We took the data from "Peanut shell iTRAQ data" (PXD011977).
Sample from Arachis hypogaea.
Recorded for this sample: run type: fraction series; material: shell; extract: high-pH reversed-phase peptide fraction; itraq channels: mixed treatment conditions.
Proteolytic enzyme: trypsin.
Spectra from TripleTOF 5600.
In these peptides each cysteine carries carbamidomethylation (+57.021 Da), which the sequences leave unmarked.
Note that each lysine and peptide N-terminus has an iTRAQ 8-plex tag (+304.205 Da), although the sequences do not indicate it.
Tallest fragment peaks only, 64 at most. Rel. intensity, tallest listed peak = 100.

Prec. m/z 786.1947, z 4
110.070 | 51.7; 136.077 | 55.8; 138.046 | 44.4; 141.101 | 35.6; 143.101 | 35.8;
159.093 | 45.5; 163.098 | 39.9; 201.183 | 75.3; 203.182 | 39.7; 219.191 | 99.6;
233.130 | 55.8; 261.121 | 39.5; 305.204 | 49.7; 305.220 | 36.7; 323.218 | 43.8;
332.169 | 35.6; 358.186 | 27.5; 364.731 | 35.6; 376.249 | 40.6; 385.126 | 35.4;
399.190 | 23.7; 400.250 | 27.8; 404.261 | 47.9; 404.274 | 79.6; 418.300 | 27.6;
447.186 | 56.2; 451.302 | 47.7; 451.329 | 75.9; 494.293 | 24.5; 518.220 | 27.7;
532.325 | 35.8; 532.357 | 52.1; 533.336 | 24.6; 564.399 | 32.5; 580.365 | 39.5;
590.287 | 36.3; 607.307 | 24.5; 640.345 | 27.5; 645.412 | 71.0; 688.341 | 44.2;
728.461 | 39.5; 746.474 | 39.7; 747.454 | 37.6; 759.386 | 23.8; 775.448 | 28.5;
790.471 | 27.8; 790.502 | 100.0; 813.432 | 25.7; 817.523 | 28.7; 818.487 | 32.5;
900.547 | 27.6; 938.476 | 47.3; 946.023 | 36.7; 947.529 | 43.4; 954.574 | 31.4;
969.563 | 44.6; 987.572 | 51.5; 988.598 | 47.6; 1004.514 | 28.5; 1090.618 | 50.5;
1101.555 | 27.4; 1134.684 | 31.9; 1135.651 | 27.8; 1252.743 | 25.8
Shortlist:
1) VQLTATSFVPYADAAVLHYPLEK: 0.90
Calculated mass: 3140.7371 Da; Matched intensity: 28%; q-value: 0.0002; Taxon: Arachis hypogaea; Residues whose order the peaks leave open: Q2-L3, T6-V9, P10-L17, H18-Y19, P20-L21, E22-K23
Identified fragments:
ion	m/z
y2 +EK	580.365
y4 +PL	790.502
y6 +HY	1090.618
y14(2+)	946.023
b1 +V	404.274
b3 +QL	645.412
b4 +T	746.474
b5 +A	817.523
b4-18	728.461
b6-18	900.547
b7-18	987.572
b8-17	1135.651
internal PYAD	447.186
Imm-H	110.070
Imm-Y	136.077